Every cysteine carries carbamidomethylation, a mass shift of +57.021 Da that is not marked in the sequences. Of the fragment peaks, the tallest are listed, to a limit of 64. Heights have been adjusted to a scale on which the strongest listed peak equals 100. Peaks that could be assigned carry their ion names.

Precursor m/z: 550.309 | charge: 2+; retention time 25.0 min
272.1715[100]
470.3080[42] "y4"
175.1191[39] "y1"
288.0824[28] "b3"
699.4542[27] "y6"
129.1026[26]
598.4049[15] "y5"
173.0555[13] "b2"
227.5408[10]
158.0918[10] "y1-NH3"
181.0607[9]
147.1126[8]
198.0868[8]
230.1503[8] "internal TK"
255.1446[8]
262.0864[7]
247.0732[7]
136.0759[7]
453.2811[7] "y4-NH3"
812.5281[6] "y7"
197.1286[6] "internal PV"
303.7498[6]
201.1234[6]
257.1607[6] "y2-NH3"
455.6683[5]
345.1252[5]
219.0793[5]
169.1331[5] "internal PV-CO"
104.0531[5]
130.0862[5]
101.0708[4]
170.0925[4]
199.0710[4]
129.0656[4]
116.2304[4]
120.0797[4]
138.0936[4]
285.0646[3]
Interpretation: DGDLTKPVVR
How sure: confident
Formula: C47H82N14O16 | Explained intensity: 45% | Bond coverage: 6 of 9 | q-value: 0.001 | From protein: Small ribosomal subunit protein mS29 (mRpS29, Q9W253) | Stretches of unproven order: D1-G2, P7-V9

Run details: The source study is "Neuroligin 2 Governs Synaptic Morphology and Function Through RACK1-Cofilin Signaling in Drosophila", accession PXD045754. The analysed material came from Drosophila melanogaster. Sample details: extract: affinity pull-down. Protease for the digest: trypsin. For these measurements the instrument was Q Exactive and fragmentation was done by HCD.